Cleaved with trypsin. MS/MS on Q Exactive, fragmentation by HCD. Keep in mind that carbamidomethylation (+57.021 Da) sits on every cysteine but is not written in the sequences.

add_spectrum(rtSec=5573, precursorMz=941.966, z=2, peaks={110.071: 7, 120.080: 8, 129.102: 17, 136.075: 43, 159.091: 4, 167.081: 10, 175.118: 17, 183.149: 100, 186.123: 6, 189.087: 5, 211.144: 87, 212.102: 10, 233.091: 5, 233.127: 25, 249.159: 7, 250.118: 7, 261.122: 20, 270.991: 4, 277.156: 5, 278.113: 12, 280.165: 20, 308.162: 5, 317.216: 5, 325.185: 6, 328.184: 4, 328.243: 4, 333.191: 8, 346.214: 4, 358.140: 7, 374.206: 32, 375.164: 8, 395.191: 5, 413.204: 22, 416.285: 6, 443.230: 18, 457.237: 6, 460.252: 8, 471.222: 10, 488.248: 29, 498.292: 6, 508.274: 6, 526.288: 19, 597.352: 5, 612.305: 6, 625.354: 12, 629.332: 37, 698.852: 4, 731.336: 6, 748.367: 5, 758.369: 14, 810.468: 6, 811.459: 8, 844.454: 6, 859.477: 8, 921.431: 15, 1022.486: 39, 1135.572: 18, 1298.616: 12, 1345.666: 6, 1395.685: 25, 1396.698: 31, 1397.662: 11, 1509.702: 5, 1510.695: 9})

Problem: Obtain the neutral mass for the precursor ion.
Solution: First m/z − 1.00728, then × 2: 1881.917 Da.

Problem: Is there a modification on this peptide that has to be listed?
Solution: None.

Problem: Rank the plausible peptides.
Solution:
  PLYNPYITYEPQTQR | 99%

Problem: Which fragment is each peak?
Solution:
136.075,imm(Y)
175.118,y1
183.149,a2
211.144,b2
212.102,internal-NP
233.127,internal-PY-28
249.159,internal-LY-28
250.118,internal-YN-28
261.122,internal-PY
277.156,internal-LY
278.113,internal-YN
346.214,a3
374.206,b3
375.164,internal-YNP
460.252,a4
471.222,b4-17
488.248,b4
612.305,y5-17
629.332,y5
731.336,b6-17
748.367,b6
758.369,y6
921.431,y7
1022.486,y8
1135.572,y9
1395.685,y11
1396.698,y11 isotope

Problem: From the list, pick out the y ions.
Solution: y1, y5, y6, y7, y8, y9 and y11.

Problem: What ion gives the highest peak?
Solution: m/z 183.149 = a2; the first 2 residues (PL), charge 1+, minus CO.